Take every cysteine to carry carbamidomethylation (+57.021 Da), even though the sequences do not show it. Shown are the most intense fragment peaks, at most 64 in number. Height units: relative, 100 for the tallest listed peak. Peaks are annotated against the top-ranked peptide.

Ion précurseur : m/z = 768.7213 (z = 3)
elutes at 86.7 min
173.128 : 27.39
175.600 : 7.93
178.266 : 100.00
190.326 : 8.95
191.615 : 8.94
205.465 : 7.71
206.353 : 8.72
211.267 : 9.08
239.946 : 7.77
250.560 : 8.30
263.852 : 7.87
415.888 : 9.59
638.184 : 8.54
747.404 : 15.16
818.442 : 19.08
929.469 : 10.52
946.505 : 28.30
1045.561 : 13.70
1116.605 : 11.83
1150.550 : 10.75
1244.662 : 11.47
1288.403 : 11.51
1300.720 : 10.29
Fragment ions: none
Peptide matches: no reliable match

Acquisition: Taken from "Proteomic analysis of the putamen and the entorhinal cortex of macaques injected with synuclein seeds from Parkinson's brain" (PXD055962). The sample: organism: Papio (baboon). The protease used was trypsin. Setup: Orbitrap Fusion Lumos, HCD.